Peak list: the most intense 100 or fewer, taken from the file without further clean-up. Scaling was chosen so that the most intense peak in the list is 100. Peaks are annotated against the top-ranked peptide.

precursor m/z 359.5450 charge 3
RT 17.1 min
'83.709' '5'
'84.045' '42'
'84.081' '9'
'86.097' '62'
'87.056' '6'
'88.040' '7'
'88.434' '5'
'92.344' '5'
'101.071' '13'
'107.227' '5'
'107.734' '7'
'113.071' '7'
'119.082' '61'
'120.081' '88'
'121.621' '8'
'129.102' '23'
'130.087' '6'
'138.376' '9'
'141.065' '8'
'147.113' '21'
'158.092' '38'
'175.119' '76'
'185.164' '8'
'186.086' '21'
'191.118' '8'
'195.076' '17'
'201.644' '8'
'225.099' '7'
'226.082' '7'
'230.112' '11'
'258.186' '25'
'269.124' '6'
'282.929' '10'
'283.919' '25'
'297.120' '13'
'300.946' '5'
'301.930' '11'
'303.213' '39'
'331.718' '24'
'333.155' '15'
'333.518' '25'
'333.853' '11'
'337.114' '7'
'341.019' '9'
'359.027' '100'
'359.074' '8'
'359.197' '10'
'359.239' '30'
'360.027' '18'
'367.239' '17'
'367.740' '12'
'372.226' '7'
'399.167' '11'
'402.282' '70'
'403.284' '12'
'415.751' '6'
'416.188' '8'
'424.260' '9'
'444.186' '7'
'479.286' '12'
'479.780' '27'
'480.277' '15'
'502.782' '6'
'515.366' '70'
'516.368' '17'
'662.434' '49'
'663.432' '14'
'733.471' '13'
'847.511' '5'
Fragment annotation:
175.12 → y1+
303.21 → y2+
402.28 → y3+
201.64 → y3++
515.37 → y4+
258.19 → y4++
662.43 → y5+
331.72 → y5++
733.47 → y6+
367.24 → y6++
847.51 → y7+
424.26 → y7++
230.11 → b2+
158.09 → y1-NH3+
415.75 → y7-NH3++
479.78 → y8-NH3++
186.09 → internal-NA
333.16 → internal-NAF
84.05 → Q-NH3 immonium
84.08 → K-NH3 immonium
86.10 → L/I immonium
87.06 → N immonium
101.07 → Q immonium
120.08 → F immonium
367.74 → y6++ iso1
403.28 → y3+ iso1
480.28 → y8-NH3++ iso1
516.37 → y4+ iso1
663.43 → y5+ iso1
Suggested sequence: TQNAFLVKR, probability 99%
Mods: none
Source protein: Ribosomal eL28/Mak16 domain-containing protein (ASPBRDRAFT_198802, A0A1L9UC31)
Position in protein: 16-24
Residues the ladder does not order: T1-Q2

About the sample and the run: The sample material stems from Aspergillus brasiliensis CBS 101740. Sample conditions: strain: CBS 101740; material: conidia; treatment: pulsed light; dose: 1.24 J/cm2. Protease for the digest: trypsin. Tandem mass spectra were obtained on Q Exactive HF.